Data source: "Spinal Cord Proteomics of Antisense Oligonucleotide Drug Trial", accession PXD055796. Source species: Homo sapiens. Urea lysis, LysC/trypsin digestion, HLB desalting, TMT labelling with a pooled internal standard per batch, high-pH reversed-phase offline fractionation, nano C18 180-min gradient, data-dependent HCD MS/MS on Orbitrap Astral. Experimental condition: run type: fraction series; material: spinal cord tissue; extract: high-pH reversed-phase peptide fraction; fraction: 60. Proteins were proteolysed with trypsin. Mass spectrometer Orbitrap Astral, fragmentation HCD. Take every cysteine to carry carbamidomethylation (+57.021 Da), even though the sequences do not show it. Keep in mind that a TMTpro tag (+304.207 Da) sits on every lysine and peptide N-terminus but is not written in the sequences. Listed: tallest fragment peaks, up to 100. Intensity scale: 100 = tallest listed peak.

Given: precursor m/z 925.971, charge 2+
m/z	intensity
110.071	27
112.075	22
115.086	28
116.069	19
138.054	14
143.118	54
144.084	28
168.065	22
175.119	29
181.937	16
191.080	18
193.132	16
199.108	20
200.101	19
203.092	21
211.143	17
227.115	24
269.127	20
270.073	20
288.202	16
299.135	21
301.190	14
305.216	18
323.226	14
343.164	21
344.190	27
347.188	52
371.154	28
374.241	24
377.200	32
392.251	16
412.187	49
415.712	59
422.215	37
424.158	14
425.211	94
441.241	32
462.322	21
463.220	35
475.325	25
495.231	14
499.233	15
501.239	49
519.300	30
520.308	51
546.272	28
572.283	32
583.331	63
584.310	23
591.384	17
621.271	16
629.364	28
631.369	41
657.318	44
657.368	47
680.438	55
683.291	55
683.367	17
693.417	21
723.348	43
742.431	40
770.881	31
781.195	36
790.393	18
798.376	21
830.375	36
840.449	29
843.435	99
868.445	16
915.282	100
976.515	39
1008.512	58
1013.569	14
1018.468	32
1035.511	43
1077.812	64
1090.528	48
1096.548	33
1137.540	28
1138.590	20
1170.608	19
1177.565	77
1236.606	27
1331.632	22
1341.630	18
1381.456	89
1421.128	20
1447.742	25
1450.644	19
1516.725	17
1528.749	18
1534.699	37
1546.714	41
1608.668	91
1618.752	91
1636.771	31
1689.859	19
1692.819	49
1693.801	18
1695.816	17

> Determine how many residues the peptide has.
13 residues.

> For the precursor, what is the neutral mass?
Using (m/z − 1.00728) × 2, the mass is 1849.927 Da.

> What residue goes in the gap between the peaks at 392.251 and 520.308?
The gap comes to 128.057. The residue that fits is glutamine (Q), residue mass 128.059.

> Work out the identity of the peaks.
175.119 -> y1, 425.211 -> y3, 798.376 -> y6, 1008.512 -> y8, 1137.540 -> y9, 1331.632 -> y11, 392.251 -> b1, 520.308 -> b2, 657.368 -> b3, 843.435 -> b5, 1177.565 -> y10-NH3, 657.318 -> y11-H2O(2+), 629.364 -> a3, 110.071 -> imm H, 305.216 -> whole tag

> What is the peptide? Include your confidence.
1) SQHGEPLLMEYSR	99%

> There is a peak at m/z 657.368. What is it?
The ion at m/z 657.368 is b3, corresponding to the first 3 residues (SQH), charge 1+.

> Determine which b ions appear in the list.
b1, b2, b3 and b5.

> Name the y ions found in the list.
y1, y3, y6, y8, y9 and y11.